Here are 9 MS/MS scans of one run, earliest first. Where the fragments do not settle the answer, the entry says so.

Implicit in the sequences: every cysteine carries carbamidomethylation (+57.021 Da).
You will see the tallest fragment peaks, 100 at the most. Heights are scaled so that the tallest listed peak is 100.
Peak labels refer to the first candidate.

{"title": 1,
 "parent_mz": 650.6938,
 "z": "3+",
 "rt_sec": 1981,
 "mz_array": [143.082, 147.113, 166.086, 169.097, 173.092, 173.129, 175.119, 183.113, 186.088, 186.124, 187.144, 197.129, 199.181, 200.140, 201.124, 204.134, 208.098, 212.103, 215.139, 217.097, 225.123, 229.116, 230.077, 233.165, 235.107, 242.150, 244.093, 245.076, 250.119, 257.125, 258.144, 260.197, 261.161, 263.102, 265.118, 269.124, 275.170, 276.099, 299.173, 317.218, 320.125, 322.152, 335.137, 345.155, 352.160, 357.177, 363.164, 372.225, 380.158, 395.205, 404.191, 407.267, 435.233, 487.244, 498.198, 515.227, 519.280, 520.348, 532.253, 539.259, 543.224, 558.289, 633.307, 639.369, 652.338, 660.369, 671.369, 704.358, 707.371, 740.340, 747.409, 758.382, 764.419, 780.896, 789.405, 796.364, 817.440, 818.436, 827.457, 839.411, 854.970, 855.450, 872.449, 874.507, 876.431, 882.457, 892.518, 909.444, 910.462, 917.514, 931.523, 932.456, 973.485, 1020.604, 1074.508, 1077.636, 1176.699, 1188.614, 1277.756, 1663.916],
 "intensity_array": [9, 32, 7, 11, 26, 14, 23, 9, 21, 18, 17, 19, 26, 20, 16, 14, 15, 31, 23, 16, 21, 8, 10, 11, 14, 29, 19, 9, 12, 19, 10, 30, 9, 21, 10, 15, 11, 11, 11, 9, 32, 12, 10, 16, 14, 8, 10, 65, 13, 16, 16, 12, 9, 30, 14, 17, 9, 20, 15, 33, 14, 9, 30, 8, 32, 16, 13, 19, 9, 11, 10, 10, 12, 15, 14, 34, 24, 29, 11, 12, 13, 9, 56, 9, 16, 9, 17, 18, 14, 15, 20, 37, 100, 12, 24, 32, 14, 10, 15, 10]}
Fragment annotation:
147.11: y1 +K
260.20: y2 +I
407.27: y3 +F
204.13: y3++
520.35: y4 +L
764.42: y6 +ED
892.52: y7 +K
1020.60: y8 +K
1077.64: y9 +G
1176.70: y10 +V
1277.76: y11 +T
639.37: y11++
854.97: y15++
242.15: b2 +IQ
299.17: b3 +G
874.51: y7-H2O
817.44: y14-H2O++
225.12: b2-NH3
855.45: b8-H2O
Best hit: IQGPNYTVGKKEDLFIK, probability 99%
Error: -1.4 ppm
Observed mass: 1949.060 Da

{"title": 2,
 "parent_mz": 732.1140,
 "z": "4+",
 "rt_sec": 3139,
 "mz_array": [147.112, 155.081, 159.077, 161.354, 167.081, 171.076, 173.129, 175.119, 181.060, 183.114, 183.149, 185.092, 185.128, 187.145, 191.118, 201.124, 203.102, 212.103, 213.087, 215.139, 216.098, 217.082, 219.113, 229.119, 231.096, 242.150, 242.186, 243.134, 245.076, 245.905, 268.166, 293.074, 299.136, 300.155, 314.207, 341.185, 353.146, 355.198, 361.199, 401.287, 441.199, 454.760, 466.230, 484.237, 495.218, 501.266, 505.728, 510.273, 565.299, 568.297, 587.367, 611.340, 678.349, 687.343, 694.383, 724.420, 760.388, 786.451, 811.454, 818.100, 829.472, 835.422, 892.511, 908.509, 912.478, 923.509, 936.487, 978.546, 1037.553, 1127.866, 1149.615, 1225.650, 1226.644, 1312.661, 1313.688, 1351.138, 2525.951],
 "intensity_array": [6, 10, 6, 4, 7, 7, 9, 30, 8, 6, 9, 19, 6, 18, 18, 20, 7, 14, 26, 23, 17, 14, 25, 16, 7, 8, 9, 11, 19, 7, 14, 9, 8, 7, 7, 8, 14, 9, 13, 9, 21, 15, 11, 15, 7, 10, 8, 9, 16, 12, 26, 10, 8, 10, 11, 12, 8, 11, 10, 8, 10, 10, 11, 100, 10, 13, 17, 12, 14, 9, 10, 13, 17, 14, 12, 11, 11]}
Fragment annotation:
175.12: y1 +R
401.29: y3 +LI
587.37: y4 +W
724.42: y5 +H
242.15: y5+++
811.45: y6 +S
908.51: y7 +P
454.76: y7++
1037.55: y8 +E
1225.65: y10 +ST
1312.66: y11 +S
835.42: y14++ +LDE
219.11: b2 +FA
510.27: y8-H2O++
912.48: b9-H2O
191.12: a2
299.14: int PNS
441.20: int PDLD
1226.64: y10 isotope
Best hit: FAIKPNSATNPDLDESSTEPSHWLIR, probability 90%
Error: -1.2 ppm
Observed mass: 2924.427 Da

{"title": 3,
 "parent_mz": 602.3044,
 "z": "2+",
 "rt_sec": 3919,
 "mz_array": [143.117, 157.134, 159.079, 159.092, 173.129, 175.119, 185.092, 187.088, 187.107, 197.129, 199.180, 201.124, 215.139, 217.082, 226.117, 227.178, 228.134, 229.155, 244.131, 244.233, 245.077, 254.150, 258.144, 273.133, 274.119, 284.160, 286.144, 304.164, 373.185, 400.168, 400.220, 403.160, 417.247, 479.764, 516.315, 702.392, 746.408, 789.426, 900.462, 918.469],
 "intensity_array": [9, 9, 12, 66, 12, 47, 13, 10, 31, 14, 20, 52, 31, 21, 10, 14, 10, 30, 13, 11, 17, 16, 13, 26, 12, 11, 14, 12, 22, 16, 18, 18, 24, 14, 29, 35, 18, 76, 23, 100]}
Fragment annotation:
175.12: y1 +R
304.16: y2 +E
417.25: y3 +L
516.32: y4 +V
702.39: y5 +W
789.43: y6 +S
918.47: y7 +E
400.22: y3-NH3
258.14: a3
217.08: int ES
274.12: int SW
373.19: int SWV
403.16: int ESW
159.09: Imm-W
Best hit: DGIESWVLER, probability 99%
Error: +0.9 ppm
Observed mass: 1202.594 Da

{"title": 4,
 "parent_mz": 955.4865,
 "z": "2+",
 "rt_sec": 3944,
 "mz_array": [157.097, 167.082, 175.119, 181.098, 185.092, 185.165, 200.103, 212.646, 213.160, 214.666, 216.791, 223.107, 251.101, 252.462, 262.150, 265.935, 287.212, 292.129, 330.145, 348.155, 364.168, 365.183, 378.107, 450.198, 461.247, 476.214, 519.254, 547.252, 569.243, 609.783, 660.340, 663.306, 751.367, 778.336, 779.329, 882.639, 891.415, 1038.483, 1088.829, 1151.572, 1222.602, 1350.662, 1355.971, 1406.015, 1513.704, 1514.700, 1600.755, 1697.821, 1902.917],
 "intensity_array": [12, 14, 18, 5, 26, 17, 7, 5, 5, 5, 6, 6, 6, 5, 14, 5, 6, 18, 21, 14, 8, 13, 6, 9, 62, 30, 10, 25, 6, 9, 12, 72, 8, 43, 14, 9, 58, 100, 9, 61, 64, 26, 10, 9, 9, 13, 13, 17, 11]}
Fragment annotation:
175.12: y1 +R
262.15: y2 +S
461.25: y4 +AQ
663.31: y6 +SD
778.34: y7 +D
891.42: y8 +I
1038.48: y9 +F
1151.57: y10 +L
1222.60: y11 +A
1350.66: y12 +Q
1600.76: y14 +SY
1697.82: y15 +P
213.16: b2 +LV
185.17: a2
157.10: int PS-CO
167.08: int PS-H2O
185.09: int PS
200.10: int QA
223.11: int SY-CO
251.10: int SY
292.13: int YQ
330.15: int PSY-H2O
348.16: int PSY
450.20: int SYQA
476.21: int PSYQ
547.25: int PSYQA
Best hit: LVPSYQALFIDSDAQSR, probability 99%
Error: +0.2 ppm
Observed mass: 1908.958 Da

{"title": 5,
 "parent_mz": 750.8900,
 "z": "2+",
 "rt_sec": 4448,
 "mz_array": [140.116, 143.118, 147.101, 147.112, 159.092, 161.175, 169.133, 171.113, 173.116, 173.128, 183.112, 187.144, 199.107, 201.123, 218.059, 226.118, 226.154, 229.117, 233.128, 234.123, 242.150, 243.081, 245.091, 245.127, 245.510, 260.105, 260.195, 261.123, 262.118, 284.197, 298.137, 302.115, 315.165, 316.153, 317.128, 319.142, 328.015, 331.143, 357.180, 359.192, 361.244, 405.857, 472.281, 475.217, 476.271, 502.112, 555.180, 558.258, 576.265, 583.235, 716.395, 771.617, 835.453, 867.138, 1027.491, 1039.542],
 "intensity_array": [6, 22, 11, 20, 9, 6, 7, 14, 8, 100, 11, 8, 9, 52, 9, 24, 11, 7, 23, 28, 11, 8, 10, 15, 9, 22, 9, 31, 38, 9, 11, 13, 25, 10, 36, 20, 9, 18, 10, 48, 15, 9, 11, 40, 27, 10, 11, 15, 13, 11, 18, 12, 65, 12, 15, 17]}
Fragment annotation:
147.11: y1 +K
260.20: y2 +L
361.24: y3 +T
476.27: y4 +D
835.45: y7 +PYV
1039.54: y9 +GF
201.12: b2 +SI
315.17: b3 +N
183.11: b2-H2O
298.14: b3-NH3
173.13: a2
319.14: int NFG
475.22: int PYVD
576.27: int PYVDT
Best hit: SINFGFPYVDTLK, probability 99%
Error: -0.4 ppm
Observed mass: 1499.765 Da

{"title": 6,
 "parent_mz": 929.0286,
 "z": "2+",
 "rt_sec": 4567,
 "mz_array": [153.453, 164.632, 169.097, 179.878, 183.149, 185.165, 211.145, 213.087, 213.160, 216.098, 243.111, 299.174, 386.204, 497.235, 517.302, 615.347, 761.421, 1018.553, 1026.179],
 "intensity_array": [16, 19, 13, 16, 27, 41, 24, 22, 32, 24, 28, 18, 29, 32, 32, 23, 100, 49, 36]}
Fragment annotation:
517.30: y4
761.42: y6 +PF
1018.55: y9 +GLS
213.16: b2 +IV
386.20: y3-H2O
185.17: a2
216.10: int TN
243.11: int NQ
Best hit: IVTNQGILGLSPFLQEK, probability 90%
Error: +1.0 ppm
Observed mass: 1856.043 Da

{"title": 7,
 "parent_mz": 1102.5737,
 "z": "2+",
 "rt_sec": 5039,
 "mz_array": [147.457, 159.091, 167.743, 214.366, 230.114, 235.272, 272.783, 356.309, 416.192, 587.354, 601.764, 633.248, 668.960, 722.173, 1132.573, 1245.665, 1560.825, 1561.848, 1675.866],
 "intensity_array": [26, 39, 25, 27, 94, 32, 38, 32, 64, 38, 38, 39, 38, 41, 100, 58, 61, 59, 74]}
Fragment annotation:
1132.57: y10
1245.67: y11 +L
1560.83: y14 +LTT
1675.87: y15 +D
230.11: b2 +TQ
416.19: b3 +W
159.09: Imm-W
Best hit: TQWLDLTTLGEMENLVGKR, probability 90%
Error: +1.0 ppm
Observed mass: 2203.133 Da

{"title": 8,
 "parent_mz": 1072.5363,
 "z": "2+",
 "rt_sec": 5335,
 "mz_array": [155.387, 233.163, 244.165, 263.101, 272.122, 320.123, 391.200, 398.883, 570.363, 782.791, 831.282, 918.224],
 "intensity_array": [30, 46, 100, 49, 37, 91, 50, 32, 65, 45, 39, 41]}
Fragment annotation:
244.17: y2 +PK
570.36: y5 +IVN
263.10: b2 +FD
320.12: b3 +G
272.12: int DGV
Best hit: FDGVFLYFEDNAGVIVNPK, probability 60%
Observed mass: 2143.058 Da

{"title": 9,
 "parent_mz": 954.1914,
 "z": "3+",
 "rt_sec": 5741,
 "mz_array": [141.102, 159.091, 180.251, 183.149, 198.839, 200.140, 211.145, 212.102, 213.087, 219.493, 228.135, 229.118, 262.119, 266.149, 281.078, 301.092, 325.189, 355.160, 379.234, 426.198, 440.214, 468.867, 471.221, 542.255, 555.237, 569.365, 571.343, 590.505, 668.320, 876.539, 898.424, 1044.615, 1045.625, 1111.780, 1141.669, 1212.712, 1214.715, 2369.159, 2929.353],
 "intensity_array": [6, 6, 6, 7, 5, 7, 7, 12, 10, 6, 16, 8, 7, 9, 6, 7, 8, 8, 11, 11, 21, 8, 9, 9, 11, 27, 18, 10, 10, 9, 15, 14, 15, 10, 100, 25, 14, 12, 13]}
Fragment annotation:
876.54: y7
1044.62: y9 +PA
1141.67: y10 +P
571.34: y10++
1212.71: y11 +A
228.14: b2 +NL
471.22: b4 +NE
542.26: b5 +A
898.42: b8 +QLD
200.14: a2
212.10: int PN
213.09: int DP
229.12: int LD
266.15: int APP
379.23: int IAPP
426.20: int DPNV
440.21: int LDPN
1045.63: y9 isotope
Best hit: NLNEAQLDPNVEVVIAPPALYLQLAR, probability 90%
Error: +1.0 ppm
Observed mass: 2859.552 Da

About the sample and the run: The biological material was derived from Madurella mycetomatis. The sample: strain: MM55; material: mycelia; treatment: iron limitation; time: 7 days; medium: iron-deplete yeast nitrogen base with glucose and glutamine, pH 6.5; extract: SDS lysate, FASP tryptic digest. The peptides come from proteins digested with trypsin. Measured on Q Exactive (HCD).